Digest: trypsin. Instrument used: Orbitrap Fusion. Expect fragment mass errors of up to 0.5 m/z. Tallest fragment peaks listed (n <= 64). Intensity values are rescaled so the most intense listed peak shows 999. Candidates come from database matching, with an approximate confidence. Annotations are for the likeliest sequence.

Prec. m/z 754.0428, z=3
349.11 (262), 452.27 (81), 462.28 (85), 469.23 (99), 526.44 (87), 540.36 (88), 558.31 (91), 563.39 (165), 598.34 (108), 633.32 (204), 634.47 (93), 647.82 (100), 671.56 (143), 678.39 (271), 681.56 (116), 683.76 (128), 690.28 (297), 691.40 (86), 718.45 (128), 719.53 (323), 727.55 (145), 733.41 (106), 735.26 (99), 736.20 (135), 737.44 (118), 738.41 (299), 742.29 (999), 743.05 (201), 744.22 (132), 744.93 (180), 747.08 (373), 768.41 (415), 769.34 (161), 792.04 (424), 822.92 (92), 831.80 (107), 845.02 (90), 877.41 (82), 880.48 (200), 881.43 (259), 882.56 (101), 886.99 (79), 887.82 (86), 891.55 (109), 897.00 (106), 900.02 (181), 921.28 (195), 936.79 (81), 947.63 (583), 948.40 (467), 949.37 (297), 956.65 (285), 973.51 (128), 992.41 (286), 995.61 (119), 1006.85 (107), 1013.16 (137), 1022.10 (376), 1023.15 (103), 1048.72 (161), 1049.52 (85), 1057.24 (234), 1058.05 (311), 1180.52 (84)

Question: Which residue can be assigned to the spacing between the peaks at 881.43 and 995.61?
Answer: Measured gap 114.18 versus residue mass 114.04: a match to asparagine (N).

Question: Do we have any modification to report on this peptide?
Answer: No, there is none to report.

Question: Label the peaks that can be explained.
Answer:
349.11  y3
462.28  y4
563.39  y5
678.39  y6
877.41  y8
992.41  y9
633.32  y12(2+)
690.28  y13(2+)
747.08  y14(2+)
831.80  y16(2+)
469.23  b4
598.34  b5
768.41  b7
881.43  b8
995.61  b9
792.04  b15(2+)
900.02  b17(2+)
956.65  b18(2+)
1022.10  b19(2+)
947.63  b18-18(2+)
769.34  b7 M+1
882.56  b8 M+1

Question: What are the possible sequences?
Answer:
* QNIIEGILNGSEDQADTLMAK | 99%

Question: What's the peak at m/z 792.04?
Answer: The m/z 792.04 peak is b15(2+), meaning the first 15 residues (QNIIEGILNGSEDQA), charge 2+.

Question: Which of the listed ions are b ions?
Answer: b4, b5, b7, b8, b9, b15, b17, b18 and b19.

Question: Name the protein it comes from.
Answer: Nickel ABC transporter substrate-binding protein (nikA, A0ABT5ULU8), residues 306 to 326; the same sequence is also encoded elsewhere (other genes: 1).

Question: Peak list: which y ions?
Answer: y3, y4, y5, y6, y8, y9, y12, y13, y14 and y16.